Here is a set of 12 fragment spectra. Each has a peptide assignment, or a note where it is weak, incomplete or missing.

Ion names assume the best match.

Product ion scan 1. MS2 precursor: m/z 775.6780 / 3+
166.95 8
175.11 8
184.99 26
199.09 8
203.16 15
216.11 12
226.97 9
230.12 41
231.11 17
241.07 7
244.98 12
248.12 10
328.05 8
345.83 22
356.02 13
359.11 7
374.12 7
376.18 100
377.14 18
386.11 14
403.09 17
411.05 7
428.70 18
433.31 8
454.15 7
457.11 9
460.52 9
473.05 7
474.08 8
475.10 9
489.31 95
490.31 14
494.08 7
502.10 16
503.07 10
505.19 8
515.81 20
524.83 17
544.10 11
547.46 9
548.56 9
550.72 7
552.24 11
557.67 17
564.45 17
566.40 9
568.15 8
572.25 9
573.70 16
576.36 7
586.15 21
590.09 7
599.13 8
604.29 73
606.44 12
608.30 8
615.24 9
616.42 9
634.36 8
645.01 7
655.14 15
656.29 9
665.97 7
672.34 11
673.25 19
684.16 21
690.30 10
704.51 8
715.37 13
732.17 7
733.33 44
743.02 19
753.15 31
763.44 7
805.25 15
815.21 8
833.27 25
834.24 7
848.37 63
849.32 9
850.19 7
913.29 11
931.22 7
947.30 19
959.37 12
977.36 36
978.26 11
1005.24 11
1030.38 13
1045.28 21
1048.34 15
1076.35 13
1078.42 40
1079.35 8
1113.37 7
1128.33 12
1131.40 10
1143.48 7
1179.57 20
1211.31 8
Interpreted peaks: 376.18 is y1 +K[TMT6plex]; 489.31 is y2 +L; 604.29 is y3 +D; 733.33 is y4 +E; 848.37 is y5 +D; 977.36 is y6 +E; 1078.42 is y7 +T; 1179.57 is y8 +T; 590.09 is y8++; 454.15 is b2 +[TMT6plex]-GS[Phospho]; 684.16 is b4 +TE; 931.22 is b6 +SC[Carbamidomethyl]; 1045.28 is b7 +N; 573.70 is b8++ +T; 359.11 is y1-NH3; 715.37 is y4-H2O; 959.37 is y6-H2O; 356.02 is b2-H3PO4; 673.25 is b5-H3PO4; 753.15 is b5-H2O; 833.27 is b6-H3PO4; 913.29 is b6-H2O; 947.30 is b7-H3PO4; 1048.34 is b8-H3PO4; 1128.33 is b8-H2O; 524.83 is b8-H3PO4++; 690.30 is b11-H3PO4++; 743.02 is p-H3PO4+++; 377.14 is y1 M+1; 490.31 is y2 M+1; 834.24 is b6-H3PO4 M+1; 849.32 is y5 M+1; 978.26 is y6 M+1; 1079.35 is y7 M+1
Peptide call: [TMT6plex]-GS[Phospho]TESC[Carbamidomethyl]NTTTEDEDLK[TMT6plex]
Confidence: medium, 80%
Not ruled out: [TMT6plex]-GST[Phospho]ESC[Carbamidomethyl]NTTTEDEDLK[TMT6plex] (very low, 20%)
The fragments leave the site open.
Precursor neutral mass: 2324.012 Da

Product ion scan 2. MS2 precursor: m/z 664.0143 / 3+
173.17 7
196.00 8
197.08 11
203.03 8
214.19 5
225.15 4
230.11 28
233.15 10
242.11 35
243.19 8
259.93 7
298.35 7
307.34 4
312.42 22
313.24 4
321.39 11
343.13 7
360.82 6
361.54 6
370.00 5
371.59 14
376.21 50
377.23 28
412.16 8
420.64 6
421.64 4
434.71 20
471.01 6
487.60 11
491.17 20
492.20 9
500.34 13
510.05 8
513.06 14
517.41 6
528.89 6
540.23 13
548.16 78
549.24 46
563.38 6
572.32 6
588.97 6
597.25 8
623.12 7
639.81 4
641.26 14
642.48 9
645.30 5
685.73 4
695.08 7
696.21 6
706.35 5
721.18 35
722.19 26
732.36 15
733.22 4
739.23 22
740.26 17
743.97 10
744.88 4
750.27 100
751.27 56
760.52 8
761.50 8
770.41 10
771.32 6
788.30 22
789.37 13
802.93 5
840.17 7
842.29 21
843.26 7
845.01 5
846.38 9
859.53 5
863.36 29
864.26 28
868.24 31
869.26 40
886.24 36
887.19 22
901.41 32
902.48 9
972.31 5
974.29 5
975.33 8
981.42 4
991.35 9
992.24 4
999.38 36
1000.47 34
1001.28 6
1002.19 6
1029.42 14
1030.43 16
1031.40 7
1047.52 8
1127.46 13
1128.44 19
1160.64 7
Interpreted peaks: 376.21 is y1 +K[TMT6plex]; 491.17 is y2 +D; 548.16 is y3 +G; 750.27 is y5 +SD; 863.36 is y6 +L; 991.35 is y7 +Q; 343.13 is b1 +[TMT6plex]-L; 510.05 is b2 +S[Phospho]; 739.23 is b4 +QT; 886.24 is b5 +F; 999.38 is b6 +L; 500.34 is b6++; 1127.46 is b7 +Q; 645.30 is y4-H2O; 412.16 is b2-H3PO4; 540.23 is b3-H3PO4; 641.26 is b4-H3PO4; 788.30 is b5-H3PO4; 868.24 is b5-H2O; 869.26 is b5-NH3; 901.41 is b6-H3PO4; 981.42 is b6-H2O; 1029.42 is b7-H3PO4; 492.20 is y2 M+1; 751.27 is y5 M+1; 789.37 is b5-H3PO4 M+1; 887.19 is b5 M+1; 902.48 is b6-H3PO4 M+1; 992.24 is y7 M+1
Peptide call: [TMT6plex]-LS[Phospho]QTFLQLSDGDK[TMT6plex]
Confidence: high, 99%
Mods: a TMT 6/10/11-plex tag on the N-terminus, phosphorylation on S2 and a TMT 6/10/11-plex tag on K13 | Cleavages seen: 10 of 12 | Precursor neutral mass: 1989.021 Da

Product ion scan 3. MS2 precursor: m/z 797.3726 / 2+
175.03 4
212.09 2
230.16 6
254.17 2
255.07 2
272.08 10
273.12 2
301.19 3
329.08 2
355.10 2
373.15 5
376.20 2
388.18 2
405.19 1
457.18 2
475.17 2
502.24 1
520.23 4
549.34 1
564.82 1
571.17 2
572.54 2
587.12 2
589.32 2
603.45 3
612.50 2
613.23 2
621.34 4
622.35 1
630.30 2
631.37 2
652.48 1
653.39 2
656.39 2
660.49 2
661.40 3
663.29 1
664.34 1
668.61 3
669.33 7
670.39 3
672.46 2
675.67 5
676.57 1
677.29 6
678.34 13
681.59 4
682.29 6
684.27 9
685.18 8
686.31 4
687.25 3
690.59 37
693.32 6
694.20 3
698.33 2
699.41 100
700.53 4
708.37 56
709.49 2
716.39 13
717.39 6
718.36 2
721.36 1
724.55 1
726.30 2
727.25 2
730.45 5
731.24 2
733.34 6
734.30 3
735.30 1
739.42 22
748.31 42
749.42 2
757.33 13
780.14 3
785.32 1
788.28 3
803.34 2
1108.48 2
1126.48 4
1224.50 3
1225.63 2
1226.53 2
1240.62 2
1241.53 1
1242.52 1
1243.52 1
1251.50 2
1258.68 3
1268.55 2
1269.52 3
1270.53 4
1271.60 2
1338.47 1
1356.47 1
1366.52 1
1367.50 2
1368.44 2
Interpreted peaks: 175.03 is y1 +R; 272.08 is y2 +P; 373.15 is y3 +T; 520.23 is y4 +F; 716.39 is y6 +PV; 301.19 is b1 +[TMT6plex]-A; 698.33 is y6-H2O; 699.41 is y6-NH3; 785.32 is y7-H3PO4; 1108.48 is y9-H3PO4; 457.18 is b3-H3PO4; 613.23 is b4-H3PO4; 693.32 is b4-H2O; 780.14 is b5-H3PO4; 1224.50 is b9-H3PO4; 661.40 is b10-H3PO4++; 748.31 is p-H3PO4++; 788.28 is p-H2O++; 700.53 is y6-NH3 M+1; 717.39 is y6 M+1; 1225.63 is b9-H3PO4 M+1
Peptide call: [TMT6plex]-ASS[Phospho]RS[Phospho]PVFTPR
Confidence: medium, 75%
Not ruled out: [TMT6plex]-ASSRS[Phospho]PVFT[Phospho]PR (very low, 10%); [TMT6plex]-AS[Phospho]SRS[Phospho]PVFTPR (very low, 10%)
The fragments leave the site open.
Precursor neutral mass: 1592.731 Da

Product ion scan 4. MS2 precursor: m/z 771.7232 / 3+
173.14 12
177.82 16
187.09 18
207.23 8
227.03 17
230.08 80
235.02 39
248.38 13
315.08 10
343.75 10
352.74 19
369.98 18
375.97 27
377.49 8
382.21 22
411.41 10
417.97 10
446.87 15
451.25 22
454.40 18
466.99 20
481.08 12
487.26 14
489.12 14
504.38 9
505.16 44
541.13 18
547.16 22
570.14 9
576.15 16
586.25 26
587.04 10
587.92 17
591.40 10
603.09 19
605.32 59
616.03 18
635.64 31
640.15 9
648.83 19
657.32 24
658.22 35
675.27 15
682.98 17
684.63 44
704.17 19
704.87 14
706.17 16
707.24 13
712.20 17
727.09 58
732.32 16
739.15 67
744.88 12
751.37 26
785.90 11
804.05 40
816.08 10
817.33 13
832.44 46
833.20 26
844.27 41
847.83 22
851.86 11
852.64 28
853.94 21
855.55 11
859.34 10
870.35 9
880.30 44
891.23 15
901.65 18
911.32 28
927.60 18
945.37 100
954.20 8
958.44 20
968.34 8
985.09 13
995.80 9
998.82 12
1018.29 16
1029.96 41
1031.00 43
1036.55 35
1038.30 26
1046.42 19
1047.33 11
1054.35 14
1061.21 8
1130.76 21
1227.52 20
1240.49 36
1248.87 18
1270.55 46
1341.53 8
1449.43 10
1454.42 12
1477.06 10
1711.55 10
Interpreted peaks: 375.97 is y1 +K[TMT6plex]; 505.16 is y2 +E; 684.63 is y9++; 605.32 is b3 +[TMT6plex]-IFD; 704.17 is b4 +V; 832.44 is b5 +Q; 945.37 is b6 +L; 487.26 is y2-H2O; 954.20 is y6-NH3; 706.17 is b10-H3PO4++; 315.08 is a1; 804.05 is b11++ or y5; 739.15 is p-H3PO4+++
Peptide call: [TMT6plex]-IFDVQLPHYS[Phospho]PSDEK[TMT6plex]
Confidence: high, 99%
Mods: a TMT 6/10/11-plex tag on the N-terminus, phosphorylation on S10 and a TMT 6/10/11-plex tag on K15 | Cleavages seen: 6 of 14 | Precursor neutral mass: 2312.148 Da

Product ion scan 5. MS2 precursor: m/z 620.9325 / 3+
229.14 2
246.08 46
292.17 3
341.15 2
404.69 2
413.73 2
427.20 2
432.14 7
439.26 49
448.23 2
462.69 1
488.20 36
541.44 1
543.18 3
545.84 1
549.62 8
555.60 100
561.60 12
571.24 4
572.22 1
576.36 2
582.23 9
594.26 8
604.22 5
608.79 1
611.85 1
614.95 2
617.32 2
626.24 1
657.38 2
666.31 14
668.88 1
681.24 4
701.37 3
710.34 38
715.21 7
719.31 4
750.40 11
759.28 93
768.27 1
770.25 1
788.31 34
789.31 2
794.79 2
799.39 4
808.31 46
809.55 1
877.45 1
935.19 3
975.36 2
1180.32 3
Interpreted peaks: 246.08 is y2 +AR; 432.14 is y4 +AD; 604.22 is y6 +GD; 788.31 is y8 +PS; 1180.32 is y11 +PQS[Phospho]; 681.24 is b4; 715.21 is b11++; 808.31 is b13++ +AD; 427.20 is b3-H3PO4; 292.17 is b4-H3PO4++; 975.36 is b7-H3PO4; 488.20 is b7-H3PO4++; 666.31 is b11-H3PO4++; 759.28 is b13-H3PO4++; 799.39 is b13-H2O++; 750.40 is a5 or b12++; 789.31 is y8 M+1
Peptide call: [TMT6plex]-AGS[Phospho]RPQS[Phospho]PSGDADAR
Confidence: high, 98%
Mods: a TMT 6/10/11-plex tag on the N-terminus, phosphorylation on S3 and phosphorylation on S7 | Cleavages seen: 5 of 14 | Precursor neutral mass: 1859.776 Da

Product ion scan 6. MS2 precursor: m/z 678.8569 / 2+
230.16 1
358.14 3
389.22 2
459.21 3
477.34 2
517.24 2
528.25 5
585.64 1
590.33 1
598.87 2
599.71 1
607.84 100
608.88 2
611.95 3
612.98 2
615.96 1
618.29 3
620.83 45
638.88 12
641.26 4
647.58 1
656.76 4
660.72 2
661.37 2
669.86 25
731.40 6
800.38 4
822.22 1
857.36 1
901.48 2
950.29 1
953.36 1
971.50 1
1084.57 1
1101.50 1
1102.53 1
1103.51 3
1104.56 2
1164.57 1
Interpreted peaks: 389.22 is y3 +TIR; 517.24 is y4 +Q; 618.29 is y5 +T; 731.40 is y6 +I; 358.14 is b1 +[TMT6plex]-Q; 459.21 is b2 +T; 800.38 is y7-H3PO4; 901.48 is y8-H3PO4; 528.25 is b3-H3PO4; 641.26 is b4-H3PO4; 971.50 is b7-H3PO4; 1084.57 is b8-H3PO4; 1164.57 is b8-H2O; 669.86 is p-H2O++
Peptide call: [TMT6plex]-QTS[Phospho]ITQTIR
Confidence: high, 98%
Mods: a TMT 6/10/11-plex tag on the N-terminus and phosphorylation on S3 | Cleavages seen: 6 of 8 | Precursor neutral mass: 1355.699 Da

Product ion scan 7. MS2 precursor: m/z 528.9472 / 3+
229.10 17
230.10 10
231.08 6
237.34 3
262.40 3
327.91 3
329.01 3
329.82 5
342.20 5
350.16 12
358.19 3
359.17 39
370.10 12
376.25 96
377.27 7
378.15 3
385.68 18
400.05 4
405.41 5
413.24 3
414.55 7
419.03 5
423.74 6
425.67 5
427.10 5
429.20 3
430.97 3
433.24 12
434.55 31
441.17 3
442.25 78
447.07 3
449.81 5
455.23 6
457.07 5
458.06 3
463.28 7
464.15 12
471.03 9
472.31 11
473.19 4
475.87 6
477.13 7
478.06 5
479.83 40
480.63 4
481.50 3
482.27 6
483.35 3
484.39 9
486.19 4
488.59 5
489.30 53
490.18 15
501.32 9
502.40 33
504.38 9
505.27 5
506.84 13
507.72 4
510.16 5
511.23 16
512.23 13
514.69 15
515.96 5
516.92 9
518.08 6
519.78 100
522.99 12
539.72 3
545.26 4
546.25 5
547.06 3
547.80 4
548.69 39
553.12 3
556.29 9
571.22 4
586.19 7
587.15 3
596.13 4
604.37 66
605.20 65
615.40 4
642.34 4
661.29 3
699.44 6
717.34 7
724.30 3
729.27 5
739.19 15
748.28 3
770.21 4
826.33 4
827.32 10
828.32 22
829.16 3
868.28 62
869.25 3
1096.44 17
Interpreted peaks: 376.25 is y1 +K[TMT6plex]; 489.30 is y2 +L; 604.37 is y3 +D; 717.34 is y4 +L; 423.74 is y5++ +E; 571.22 is b3 +[TMT6plex]-S[Phospho]SS; 739.19 is b5 +PA; 370.10 is b5++; 868.28 is b6 +E; 434.55 is b6++; 1096.44 is b8 +LD; 548.69 is b8++; 358.19 is y1-H2O; 472.31 is y2-NH3; 699.44 is y4-H2O; 385.68 is b6-H3PO4++; 442.25 is b7-H3PO4++; 556.29 is b9-H3PO4++; 359.17 is y4++ or y1-NH3; 522.99 is p-H2O+++; 377.27 is y1 M+1; 490.18 is y2 M+1; 869.25 is b6 M+1
Peptide call: [TMT6plex]-S[Phospho]SSPAELDLK[TMT6plex]
Confidence: medium, 75%
Not ruled out: [TMT6plex]-SSS[Phospho]PAELDLK[TMT6plex] (very low, 10%); [TMT6plex]-SS[Phospho]SPAELDLK[TMT6plex] (very low, 10%)
The fragments leave the site open.
Precursor neutral mass: 1583.820 Da

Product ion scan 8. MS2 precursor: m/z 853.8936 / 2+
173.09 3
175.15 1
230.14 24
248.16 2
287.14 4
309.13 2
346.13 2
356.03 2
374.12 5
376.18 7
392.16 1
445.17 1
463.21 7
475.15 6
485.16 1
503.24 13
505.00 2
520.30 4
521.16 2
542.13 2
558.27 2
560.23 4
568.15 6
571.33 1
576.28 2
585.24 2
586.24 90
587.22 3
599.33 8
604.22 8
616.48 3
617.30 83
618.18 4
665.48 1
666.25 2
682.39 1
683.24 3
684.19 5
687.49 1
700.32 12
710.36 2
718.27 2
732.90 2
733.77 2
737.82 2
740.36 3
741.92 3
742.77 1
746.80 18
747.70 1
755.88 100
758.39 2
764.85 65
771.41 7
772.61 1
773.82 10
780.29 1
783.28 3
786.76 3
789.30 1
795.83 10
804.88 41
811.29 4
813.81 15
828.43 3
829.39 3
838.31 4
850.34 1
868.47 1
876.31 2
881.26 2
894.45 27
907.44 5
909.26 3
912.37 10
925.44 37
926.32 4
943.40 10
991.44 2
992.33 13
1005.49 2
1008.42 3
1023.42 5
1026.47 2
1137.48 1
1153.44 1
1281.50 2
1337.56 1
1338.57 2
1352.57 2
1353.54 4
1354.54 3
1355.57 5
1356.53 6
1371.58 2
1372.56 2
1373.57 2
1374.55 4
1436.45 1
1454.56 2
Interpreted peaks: 376.18 is y1 +K[TMT6plex]; 463.21 is y2 +S; 520.30 is y3 +G; 617.30 is y4 +P; 1023.42 is y8; 287.14 is b1 +[TMT6plex]-G; 374.12 is b2 +S; 503.24 is b3 +E; 684.19 is b4 +T[Phospho]; 838.31 is b6 +PG; 599.33 is y4-H2O; 700.32 is y5-H3PO4; 771.41 is y6-H3PO4; 828.43 is y7-H3PO4; 925.44 is y8-H3PO4; 586.24 is b4-H3PO4; 666.25 is b4-H2O; 683.24 is b5-H3PO4; 740.36 is b6-H3PO4; 811.29 is b7-H3PO4; 992.33 is b8-H3PO4; 346.13 is a2; 475.15 is a3; 804.88 is p-H3PO4++; 521.16 is y3 M+1; 587.22 is b4-H3PO4 M+1; 618.18 is y4 M+1; 772.61 is y6-H3PO4 M+1
Peptide call: [TMT6plex]-GSET[Phospho]PGAT[Phospho]PGSK[TMT6plex]
Confidence: high, 99%
Mods: a TMT 6/10/11-plex tag on the N-terminus, phosphorylation on T4, phosphorylation on T8 and a TMT 6/10/11-plex tag on K12 | Cleavages seen: 9 of 11 | Precursor neutral mass: 1705.773 Da

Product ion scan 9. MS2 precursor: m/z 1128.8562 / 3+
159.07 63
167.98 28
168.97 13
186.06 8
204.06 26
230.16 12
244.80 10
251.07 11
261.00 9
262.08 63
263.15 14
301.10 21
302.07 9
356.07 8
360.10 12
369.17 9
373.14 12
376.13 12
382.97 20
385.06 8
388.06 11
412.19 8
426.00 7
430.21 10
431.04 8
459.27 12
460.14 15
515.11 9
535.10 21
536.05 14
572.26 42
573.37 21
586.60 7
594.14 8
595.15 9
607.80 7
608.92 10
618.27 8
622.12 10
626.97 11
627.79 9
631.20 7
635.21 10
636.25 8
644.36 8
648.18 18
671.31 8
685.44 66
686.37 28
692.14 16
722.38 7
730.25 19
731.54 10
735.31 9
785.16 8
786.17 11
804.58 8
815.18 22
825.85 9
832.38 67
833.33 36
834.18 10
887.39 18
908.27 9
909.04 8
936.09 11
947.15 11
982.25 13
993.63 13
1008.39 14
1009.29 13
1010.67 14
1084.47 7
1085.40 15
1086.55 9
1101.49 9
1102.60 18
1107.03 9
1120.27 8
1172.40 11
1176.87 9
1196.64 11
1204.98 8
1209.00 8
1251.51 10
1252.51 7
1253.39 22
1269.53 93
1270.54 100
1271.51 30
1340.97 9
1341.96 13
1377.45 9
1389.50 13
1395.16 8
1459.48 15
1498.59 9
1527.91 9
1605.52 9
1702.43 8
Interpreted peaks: 262.08 is y2 +SR; 535.10 is y5 +ASD; 648.18 is y6 +L; 785.16 is y7 +H; 1101.49 is y10 +SQT; 1172.40 is y11 +A; 586.60 is y11++; 1269.53 is y12 +P; 635.21 is y12++; 301.10 is b1 +[TMT6plex]-A; 388.06 is b2 +S; 459.27 is b3 +A; 572.26 is b4 +L; 685.44 is b5 +L; 832.38 is b6 +F; 1459.48 is b11; 1107.03 is b17++; 1605.52 is b27++; 631.20 is y6-NH3; 1084.47 is y10-NH3; 360.10 is a2 or y3-NH3; 1251.51 is y12-H2O or b21-H3PO4++; 159.07 is W immonium; 573.37 is b4 M+1; 686.37 is b5 M+1; 833.33 is b6 M+1
Peptide call: [TMT6plex]-ASALLFSS[Phospho]DEEDQWNIPASQTHLASDSR
Confidence: medium, 75%
Not ruled out: [TMT6plex]-ASALLFS[Phospho]SDEEDQWNIPASQTHLASDSR (very low, 25%)
The fragments leave the site open.
Precursor neutral mass: 3383.547 Da

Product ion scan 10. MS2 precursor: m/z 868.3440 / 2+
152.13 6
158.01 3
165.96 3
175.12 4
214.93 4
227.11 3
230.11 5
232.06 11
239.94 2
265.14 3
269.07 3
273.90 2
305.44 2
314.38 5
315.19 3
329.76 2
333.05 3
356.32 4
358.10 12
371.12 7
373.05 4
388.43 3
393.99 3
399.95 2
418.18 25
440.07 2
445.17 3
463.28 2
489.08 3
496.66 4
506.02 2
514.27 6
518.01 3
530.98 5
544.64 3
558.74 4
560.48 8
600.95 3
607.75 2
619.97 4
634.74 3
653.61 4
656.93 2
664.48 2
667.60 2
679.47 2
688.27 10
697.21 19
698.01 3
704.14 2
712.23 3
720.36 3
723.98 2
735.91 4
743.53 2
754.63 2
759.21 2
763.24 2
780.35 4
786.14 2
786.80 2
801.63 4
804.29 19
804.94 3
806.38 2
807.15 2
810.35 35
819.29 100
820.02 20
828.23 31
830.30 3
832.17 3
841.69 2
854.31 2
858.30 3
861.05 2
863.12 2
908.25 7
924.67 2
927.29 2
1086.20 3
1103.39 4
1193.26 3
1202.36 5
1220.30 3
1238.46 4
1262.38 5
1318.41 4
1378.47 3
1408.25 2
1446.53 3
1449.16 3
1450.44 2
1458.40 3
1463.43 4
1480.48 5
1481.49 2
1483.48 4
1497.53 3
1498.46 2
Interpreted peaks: 175.12 is y1 +R; 232.06 is y2 +G; 418.18 is y4 +GE; 908.25 is y8; 1378.47 is y12; 358.10 is b1 +[TMT6plex]-Q; 445.17 is b2 +S; 828.23 is b5 +S[Phospho]SE; 1318.41 is b9; 158.01 is y1-NH3; 763.24 is y7-NH3; 514.27 is b3-H3PO4; 810.35 is b5-H2O; 858.30 is b6-H3PO4; 1463.43 is b12-H3PO4; 819.29 is p-H3PO4++
Peptide call: [TMT6plex]-QSS[Phospho]SEQC[Carbamidomethyl]SDGEGR
Confidence: medium, 75%
Not ruled out: [TMT6plex]-QSSS[Phospho]EQC[Carbamidomethyl]SDGEGR (very low, 15%)
The fragments leave the site open.
Precursor neutral mass: 1734.673 Da

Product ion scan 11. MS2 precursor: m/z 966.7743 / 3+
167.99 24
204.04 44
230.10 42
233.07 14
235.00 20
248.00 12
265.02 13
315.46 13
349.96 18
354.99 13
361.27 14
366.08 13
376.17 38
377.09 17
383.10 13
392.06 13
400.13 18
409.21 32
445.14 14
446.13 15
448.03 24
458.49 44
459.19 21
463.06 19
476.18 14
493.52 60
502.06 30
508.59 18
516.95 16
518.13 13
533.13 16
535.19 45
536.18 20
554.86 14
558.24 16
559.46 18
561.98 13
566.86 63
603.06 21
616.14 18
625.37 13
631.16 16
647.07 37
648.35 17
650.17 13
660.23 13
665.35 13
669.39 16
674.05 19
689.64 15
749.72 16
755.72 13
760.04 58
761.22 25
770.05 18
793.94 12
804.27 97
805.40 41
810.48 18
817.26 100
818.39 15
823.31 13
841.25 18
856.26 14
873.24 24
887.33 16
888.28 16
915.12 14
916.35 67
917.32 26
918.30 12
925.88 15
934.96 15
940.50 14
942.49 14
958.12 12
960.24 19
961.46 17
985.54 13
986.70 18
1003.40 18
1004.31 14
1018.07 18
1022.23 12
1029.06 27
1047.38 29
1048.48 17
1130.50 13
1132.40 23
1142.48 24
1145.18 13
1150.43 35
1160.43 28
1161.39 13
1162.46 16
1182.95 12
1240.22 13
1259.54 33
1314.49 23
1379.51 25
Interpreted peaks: 448.03 is y3 +C[Carbamidomethyl]LR; 535.19 is y4 +S; 650.17 is y5 +D; 804.27 is y7 +PG; 1145.18 is y10 +SSS[Phospho]; 446.13 is b2 +[TMT6plex]-SE; 533.13 is b3 +S; 647.07 is b5 +GG; 817.26 is b7 +LG; 409.21 is b7++; 916.35 is b8 +V; 1003.40 is b9 +S; 1150.43 is b10 +M[Oxidation]; 689.64 is b12++ +VE; 873.24 is y8-H3PO4; 960.24 is y9-H3PO4; 1160.43 is y11-H3PO4; 1132.40 is b10-H2O; 1047.38 is y10-H3PO4 or b19-H3PO4++; 536.18 is y4 M+1; 805.40 is y7 M+1; 818.39 is b7 M+1; 917.32 is b8 M+1; 1004.31 is b9 M+1; 1161.39 is y11-H3PO4 M+1
Peptide call: [TMT6plex]-SESGGLGVSM[Oxidation]VEYVLSSS[Phospho]PGDSC[Carbamidomethyl]LR
Confidence: fairly high, 90%
Not ruled out: [TMT6plex]-SESGGLGVSM[Oxidation]VEYVLSS[Phospho]SPGDSC[Carbamidomethyl]LR (very low, 5%)
The fragments leave the site open.
Mods: a TMT 6/10/11-plex tag on the N-terminus, oxidation on M10, phosphorylation on S18 and carbamidomethylation on C23 | Cleavages seen: 13 of 24 | Precursor neutral mass: 2897.301 Da

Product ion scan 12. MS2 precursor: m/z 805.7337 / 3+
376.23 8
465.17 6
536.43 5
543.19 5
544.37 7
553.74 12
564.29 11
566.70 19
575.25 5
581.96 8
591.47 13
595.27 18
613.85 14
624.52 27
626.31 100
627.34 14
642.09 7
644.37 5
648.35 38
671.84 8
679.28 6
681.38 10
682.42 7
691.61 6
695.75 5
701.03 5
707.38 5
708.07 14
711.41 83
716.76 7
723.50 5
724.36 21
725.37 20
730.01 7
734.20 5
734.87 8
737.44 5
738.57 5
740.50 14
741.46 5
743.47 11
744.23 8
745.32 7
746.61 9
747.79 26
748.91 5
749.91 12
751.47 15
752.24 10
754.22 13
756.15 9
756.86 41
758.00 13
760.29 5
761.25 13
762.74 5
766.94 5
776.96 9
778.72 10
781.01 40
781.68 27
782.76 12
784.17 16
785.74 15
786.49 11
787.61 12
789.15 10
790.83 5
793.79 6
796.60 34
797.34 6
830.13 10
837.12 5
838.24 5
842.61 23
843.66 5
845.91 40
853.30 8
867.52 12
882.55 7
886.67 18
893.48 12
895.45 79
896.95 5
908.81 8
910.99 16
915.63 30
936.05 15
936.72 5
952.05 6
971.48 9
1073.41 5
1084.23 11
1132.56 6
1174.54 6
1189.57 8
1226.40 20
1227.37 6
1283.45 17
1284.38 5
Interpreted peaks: -
Peptide call: unknown
Precursor neutral mass: 2414.179 Da

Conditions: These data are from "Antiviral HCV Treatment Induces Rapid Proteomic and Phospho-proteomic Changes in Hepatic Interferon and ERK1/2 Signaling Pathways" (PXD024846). The analysed material came from Homo sapiens. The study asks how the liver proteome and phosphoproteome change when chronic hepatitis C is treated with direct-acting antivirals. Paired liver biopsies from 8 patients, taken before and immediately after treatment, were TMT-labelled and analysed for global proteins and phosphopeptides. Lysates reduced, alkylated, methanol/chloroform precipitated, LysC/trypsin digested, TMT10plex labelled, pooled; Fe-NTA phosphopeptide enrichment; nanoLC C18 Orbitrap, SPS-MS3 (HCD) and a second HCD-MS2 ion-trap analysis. Instrument used: Orbitrap Fusion. Expect fragment mass errors of up to 0.5 m/z.